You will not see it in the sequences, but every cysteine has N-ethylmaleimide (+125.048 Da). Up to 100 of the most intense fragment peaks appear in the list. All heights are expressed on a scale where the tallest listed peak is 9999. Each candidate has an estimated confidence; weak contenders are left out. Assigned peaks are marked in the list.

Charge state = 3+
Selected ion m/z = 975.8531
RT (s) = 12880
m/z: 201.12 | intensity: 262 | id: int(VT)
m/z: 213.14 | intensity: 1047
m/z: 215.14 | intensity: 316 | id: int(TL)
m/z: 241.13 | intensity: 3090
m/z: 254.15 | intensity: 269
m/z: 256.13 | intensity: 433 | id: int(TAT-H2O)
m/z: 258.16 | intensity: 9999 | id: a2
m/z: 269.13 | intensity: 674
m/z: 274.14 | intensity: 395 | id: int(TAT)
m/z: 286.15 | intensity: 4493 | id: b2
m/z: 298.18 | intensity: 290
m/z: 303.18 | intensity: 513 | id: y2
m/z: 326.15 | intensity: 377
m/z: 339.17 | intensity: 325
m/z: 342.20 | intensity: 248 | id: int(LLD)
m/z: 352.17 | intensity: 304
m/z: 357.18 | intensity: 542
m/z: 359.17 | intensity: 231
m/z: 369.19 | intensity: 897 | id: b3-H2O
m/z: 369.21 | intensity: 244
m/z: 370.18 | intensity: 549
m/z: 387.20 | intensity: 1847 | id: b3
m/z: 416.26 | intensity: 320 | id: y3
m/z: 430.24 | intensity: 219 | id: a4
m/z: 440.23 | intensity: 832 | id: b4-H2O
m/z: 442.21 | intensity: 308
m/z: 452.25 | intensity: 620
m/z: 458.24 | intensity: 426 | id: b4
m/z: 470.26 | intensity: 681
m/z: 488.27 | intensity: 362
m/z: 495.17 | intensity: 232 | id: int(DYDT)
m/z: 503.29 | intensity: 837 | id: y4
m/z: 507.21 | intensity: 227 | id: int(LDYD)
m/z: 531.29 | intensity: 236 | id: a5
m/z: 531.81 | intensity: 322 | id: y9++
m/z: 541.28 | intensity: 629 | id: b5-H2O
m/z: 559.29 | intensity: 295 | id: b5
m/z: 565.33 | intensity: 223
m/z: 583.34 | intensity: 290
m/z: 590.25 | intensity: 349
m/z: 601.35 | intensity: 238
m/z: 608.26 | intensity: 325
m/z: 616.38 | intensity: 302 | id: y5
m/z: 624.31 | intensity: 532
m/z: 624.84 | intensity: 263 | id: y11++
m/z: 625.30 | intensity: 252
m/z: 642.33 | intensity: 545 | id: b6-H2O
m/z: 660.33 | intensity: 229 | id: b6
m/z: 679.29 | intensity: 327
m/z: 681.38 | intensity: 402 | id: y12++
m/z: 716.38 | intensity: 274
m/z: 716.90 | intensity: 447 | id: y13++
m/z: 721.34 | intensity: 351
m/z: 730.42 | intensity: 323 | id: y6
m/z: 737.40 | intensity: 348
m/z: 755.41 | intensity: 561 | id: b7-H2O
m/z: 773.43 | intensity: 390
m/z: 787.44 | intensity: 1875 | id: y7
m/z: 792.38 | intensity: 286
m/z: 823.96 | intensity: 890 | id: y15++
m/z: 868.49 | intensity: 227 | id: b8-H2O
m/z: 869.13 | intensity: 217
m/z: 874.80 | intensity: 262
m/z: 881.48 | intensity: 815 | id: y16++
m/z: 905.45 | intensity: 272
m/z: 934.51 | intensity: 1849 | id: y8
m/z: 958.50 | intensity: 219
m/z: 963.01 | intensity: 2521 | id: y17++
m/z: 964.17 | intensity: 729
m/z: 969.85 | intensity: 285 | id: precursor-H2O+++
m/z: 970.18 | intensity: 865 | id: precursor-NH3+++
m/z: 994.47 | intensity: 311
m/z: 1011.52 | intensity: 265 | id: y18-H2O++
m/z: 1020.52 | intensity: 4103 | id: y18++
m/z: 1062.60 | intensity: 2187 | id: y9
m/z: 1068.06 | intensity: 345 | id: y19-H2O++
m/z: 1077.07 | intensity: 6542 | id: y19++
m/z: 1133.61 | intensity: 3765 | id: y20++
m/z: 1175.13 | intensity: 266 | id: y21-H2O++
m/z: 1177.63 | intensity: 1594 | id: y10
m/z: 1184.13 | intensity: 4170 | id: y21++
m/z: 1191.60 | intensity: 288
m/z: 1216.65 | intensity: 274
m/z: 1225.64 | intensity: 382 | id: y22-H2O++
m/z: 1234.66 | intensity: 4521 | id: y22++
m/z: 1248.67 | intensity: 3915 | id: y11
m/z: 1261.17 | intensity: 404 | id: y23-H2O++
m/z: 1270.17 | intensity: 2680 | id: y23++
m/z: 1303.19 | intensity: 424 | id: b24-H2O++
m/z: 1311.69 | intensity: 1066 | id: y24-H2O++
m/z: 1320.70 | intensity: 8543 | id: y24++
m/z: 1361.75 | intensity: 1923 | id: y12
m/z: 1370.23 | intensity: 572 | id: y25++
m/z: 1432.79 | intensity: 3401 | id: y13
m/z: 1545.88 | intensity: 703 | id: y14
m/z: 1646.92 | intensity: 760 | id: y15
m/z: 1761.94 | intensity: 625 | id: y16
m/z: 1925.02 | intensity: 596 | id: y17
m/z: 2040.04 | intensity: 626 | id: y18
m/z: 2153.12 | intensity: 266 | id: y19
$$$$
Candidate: WVTATTLLDYDTIAIADKFGNLSIQR
Match confidence: very high, 99%
Competing matches: none
Modified residues: none; Calculated mass: 2924.5284 Da; Error: +3.1 ppm; Share of listed intensity explained: 85%; Cleavages seen: 24 of 25; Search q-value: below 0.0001; Source protein: Splicing factor 3B subunit 3 (Sf3b3, Q9W0M7); Organism: Drosophila melanogaster; Neutral mass: 2924.537 Da

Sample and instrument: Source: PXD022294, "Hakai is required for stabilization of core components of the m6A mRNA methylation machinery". Taxon: Drosophila melanogaster. Digested with trypsin. Mass spectrometer: Q Exactive Plus. Fragmentation method: HCD.